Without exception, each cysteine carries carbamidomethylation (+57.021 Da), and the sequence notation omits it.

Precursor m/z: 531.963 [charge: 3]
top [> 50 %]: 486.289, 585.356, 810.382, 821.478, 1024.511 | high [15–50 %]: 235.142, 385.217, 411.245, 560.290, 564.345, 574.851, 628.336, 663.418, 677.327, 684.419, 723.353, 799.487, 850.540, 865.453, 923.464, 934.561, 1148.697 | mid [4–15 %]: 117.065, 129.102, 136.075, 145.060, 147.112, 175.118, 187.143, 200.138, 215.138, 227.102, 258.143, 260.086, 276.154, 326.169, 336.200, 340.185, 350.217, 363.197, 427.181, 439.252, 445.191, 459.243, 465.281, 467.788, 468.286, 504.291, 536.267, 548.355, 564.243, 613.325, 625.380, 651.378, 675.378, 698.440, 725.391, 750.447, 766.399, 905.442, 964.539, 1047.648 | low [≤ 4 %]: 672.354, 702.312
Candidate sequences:
* SGDSVTLLHVVPLEK 99%
PTMs: none; Explained intensity: 40%; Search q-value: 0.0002; Protein: UspA domain-containing protein (PPAR00522_LOCUS14004, A0A7S0VC41); Observed mass: 1592.867 Da
Matched peaks: {"147.112": "y1 +K", "276.154": "y2 +E", "486.289": "y4 +PL", "585.356": "y5 +V", "684.419": "y6 +V", "821.478": "y7 +H", "411.245": "y7^2+", "934.561": "y8 +L", "467.788": "y8^2+", "1047.648": "y9 +L", "1148.697": "y10 +T", "574.851": "y10^2+", "145.060": "b2 +SG", "260.086": "b3 +D", "129.102": "y1-H2O", "258.143": "y2-H2O", "117.065": "a2", "336.200": "int(HVV)", "340.185": "int(PLE)", "350.217": "int(LHV)", "439.252": "int(VPLE)", "465.281": "int(TLLH)"}

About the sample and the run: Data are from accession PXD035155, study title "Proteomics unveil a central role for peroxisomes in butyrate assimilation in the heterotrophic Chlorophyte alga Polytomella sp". In terms of species, the sample is from Polytomella sp. SAG 198.80. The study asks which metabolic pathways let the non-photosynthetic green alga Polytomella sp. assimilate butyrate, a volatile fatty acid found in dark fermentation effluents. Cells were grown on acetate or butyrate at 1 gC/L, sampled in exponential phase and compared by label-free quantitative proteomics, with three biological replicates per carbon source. The sample: strain: SAG 198.80; material: cells; medium: HAP medium with acetate (1 gC/L); time: exponential growth phase. The digestion used trypsin. The experiment used Q Exactive HF as its mass spectrometer.